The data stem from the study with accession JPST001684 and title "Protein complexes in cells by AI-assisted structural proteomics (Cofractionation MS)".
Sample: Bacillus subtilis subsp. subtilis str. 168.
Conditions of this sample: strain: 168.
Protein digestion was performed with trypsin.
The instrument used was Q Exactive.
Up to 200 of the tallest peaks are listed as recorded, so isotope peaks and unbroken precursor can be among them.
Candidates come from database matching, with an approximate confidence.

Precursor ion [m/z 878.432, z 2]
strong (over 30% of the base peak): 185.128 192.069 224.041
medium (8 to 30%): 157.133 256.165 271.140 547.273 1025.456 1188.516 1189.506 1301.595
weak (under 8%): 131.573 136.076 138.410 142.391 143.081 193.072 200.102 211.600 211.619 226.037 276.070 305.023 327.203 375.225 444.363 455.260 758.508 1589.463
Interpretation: AIAAQLYYEWGDVEK (0.99)
Mods: none; Formula: C82H118N18O25; Intensity explained: 39%; Bonds covered: 8 of 14; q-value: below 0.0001; Protein's organism: Bacillus subtilis; Order not shown by the fragments: A1-I2, Y8-W10, G11-D12, V13-K15
Matched peaks: 375.225 [y3] | 547.273 [y5] | 1025.456 [y8] | 1188.516 [y9] | 1301.595 [y10] | 185.128 [b2] | 256.165 [b3] | 327.203 [b4] | 455.260 [b5] | 157.133 [a2] | 271.140 [int(AAQ)] | 136.076 [Imm-Y]